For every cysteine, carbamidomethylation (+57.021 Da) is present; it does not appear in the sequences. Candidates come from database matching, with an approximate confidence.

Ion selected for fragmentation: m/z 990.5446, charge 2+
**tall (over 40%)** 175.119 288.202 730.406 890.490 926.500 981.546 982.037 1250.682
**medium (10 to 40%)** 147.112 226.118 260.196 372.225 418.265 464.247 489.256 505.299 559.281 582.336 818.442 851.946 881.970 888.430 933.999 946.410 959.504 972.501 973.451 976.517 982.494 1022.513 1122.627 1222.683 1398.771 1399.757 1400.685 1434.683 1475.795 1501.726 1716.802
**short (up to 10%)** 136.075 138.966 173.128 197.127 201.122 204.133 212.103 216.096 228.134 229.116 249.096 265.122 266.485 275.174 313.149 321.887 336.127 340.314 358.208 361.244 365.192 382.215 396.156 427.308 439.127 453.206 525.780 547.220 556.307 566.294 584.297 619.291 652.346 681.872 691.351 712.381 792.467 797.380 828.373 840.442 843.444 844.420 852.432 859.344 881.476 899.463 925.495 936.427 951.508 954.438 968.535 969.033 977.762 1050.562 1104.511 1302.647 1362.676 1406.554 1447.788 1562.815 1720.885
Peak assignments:
1250.682: b11
730.406: y7
982.037: precursor-NH3²⁺
890.490: y16²⁺
981.546: precursor-H2O²⁺
582.336: b5
505.299: y5
1222.683: a11
1122.627: b10
1398.771: y13
147.112: y1
1475.795: b13
226.118: int PQ
851.946: b16-H2O²⁺
260.196: y2
418.265: y4
881.970: y16-NH3²⁺
933.999: y17²⁺
925.495: y17-NH3²⁺
1720.885: b16
840.442: y8-H2O
361.244: y3
1562.815: b14
792.467: b7
201.122: b2
313.149: int SPQ
1447.788: a13
216.096: int QS
881.476: y16-H2O²⁺
852.432: b16-NH3²⁺
173.128: a2
Candidate: LSPQRPLTTQQPQSGTLK 99%
Modifications: none | Elemental formula: C85H146N26O28 | Precursor mass error: -2.7 ppm | Matched intensity: 47% | Protein: Synapsin-2 (Syn2, Q64332) | Position in protein: 425-442 | Stretches of unproven order: P3-R5, P6-L7, T8-Q10, P12-Q13

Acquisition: Material from Mus musculus was analysed. Conditions of this sample: genotype: wild type. The protease used was trypsin. Tandem mass spectra were obtained on Q Exactive Plus by means of HCD fragmentation.